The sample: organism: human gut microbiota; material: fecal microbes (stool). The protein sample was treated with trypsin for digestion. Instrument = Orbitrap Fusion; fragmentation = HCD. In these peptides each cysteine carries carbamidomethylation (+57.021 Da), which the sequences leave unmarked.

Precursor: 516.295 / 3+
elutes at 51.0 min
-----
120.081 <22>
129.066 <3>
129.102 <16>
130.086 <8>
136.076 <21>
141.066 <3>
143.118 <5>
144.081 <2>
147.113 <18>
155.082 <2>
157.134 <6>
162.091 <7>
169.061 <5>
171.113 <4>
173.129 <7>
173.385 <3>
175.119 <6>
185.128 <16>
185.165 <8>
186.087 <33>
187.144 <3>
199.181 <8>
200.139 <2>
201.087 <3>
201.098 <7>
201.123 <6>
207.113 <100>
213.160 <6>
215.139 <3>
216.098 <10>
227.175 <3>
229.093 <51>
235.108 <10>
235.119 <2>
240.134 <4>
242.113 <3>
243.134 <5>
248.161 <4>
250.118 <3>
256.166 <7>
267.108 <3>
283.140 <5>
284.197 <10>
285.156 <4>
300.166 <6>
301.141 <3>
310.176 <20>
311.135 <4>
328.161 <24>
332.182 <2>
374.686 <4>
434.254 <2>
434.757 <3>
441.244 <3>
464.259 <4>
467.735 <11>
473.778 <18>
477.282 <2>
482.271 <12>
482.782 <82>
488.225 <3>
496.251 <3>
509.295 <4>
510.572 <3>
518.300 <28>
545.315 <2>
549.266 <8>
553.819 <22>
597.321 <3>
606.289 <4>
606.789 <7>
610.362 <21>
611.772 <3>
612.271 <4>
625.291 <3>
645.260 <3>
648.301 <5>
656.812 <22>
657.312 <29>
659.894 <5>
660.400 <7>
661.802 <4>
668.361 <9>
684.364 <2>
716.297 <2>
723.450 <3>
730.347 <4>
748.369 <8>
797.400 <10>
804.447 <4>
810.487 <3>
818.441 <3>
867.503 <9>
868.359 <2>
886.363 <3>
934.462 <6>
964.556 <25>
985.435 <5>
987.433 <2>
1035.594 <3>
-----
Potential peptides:
* (+43.01)-GQVLAAPGSIKPHTK 85%
PTMs: carbamylation on the N-terminus
Cleavages seen: 12 of 14
Precursor neutral mass: 1545.863 Da
Fragment matches: y1 147.11, y2 248.16, y4 482.27, y5 610.36, y6 723.45, y7 810.49, y8 867.50, y8^2+ 434.25, y9 964.56, y9^2+ 482.78, y10 1035.59, y10^2+ 518.30, y11^2+ 553.82, y13^2+ 659.89, b2 229.09, b3 328.16, b4 441.24, y1-H2O 129.10, y1-NH3 130.09, y4-H2O 464.26, y9-H2O^2+ 473.78, y10-H2O^2+ 509.30, b3-NH3 311.14, a2 201.10, a3 300.17, int AAP 240.13, int PGS 242.11, int LAA 256.17, int VLA 284.20, y8^2+ iso1 434.76, y13^2+ iso1 660.40